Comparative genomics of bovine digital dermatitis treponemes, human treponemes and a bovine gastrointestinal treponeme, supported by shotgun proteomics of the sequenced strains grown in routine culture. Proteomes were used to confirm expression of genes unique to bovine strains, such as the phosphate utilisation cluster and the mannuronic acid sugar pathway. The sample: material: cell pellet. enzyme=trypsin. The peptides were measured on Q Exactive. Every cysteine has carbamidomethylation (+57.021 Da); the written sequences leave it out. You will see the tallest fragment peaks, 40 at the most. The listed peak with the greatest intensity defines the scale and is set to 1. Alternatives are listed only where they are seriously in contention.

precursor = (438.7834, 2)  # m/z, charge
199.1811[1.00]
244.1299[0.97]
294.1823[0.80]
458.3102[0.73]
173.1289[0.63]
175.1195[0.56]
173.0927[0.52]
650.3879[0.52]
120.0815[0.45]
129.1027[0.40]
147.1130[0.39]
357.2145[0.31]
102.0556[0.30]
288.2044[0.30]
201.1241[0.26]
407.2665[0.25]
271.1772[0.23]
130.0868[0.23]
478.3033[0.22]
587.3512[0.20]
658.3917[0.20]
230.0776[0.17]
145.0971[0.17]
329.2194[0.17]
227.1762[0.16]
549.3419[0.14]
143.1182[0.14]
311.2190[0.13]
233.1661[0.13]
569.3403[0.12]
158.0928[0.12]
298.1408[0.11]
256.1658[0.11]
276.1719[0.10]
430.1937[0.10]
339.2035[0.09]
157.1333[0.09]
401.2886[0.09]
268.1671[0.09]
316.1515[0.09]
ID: LLTAALFK [near certain, 99%]
Elemental formula: C43H73N9O10
Theoretical neutral mass: 875.5480 Da
Error: +4.8 ppm
Cleavages seen: 6 of 7
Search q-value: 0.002
Source protein: AAA-ATPase-like domain-containing protein (HMPREF9195_01554, A0AA87NPZ4)
Location: 141-148
Measured neutral mass: 875.552 Da
Fragment ions: y1 at 147.1130, y2 at 294.1823, y3 at 407.2665, y4 at 478.3033, y5 at 549.3419, y6 at 650.3879, b2 at 227.1762, y1-H2O at 129.1027, y1-NH3 at 130.0868, y2-H2O at 276.1719, a2 at 199.1811, int(TAA) at 244.1299, int(AAL) at 256.1658, int(LTAA) at 357.2145, immonium F at 120.0815
Another precursor seems to contribute: SLDNLDAEGIIR, charge 3, m/z 439.24; its peaks: y1 at 175.1195, b2 at 201.1241, y2 at 288.2044, b3 at 316.1515, y3 at 401.2886, b4 at 430.1937, y4 at 458.3102, y5 at 587.3512, y6 at 658.3917